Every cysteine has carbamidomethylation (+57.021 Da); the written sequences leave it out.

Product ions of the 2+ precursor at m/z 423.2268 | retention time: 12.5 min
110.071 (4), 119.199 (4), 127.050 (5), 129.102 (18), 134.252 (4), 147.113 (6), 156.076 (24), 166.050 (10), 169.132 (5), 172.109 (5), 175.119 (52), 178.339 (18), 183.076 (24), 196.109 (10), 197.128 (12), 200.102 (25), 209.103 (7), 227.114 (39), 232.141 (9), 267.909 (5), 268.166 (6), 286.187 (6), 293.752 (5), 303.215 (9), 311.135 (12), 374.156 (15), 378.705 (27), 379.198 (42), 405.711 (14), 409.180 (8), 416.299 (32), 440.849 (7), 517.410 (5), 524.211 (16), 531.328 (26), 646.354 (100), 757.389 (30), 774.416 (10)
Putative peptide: AQDDLKR
Probability correct: 99%
Also possible: none
Modified residues: none
Mass error: -1.5 ppm
Cleavages seen: 6 of 6
Residues the ladder does not order: none
Fragment ions:
110.071 4 ?
119.199 4 ?
127.050 5 ?
129.102 18 ?
134.252 4 ?
147.113 6 ?
156.076 24 ?
166.050 10 ?
169.132 5 ?
172.109 5 a2+
175.119 52 y1+
178.339 18 ?
183.076 24 b2-NH3+
196.109 10 ?
197.128 12 ?
200.102 25 b2+
209.103 7 ?
227.114 39 ?
232.141 9 ?
267.909 5 ?
268.166 6 ?
286.187 6 y2-NH3+
293.752 5 ?
303.215 9 y2+
311.135 12 ?
374.156 15 ?
378.705 27 y6-H2O++
379.198 42 y6-NH3++
405.711 14 ?
409.180 8 ?
416.299 32 y3+
440.849 7 ?
517.410 5 ?
524.211 16 ?
531.328 26 y4+
646.354 100 y5+
757.389 30 y6-NH3+
774.416 10 y6+

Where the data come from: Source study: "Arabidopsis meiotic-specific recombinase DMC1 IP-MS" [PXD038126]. The biological material was derived from Arabidopsis thaliana. The protease here was trypsin. Mass spectrometer Orbitrap Fusion Lumos, fragmentation HCD.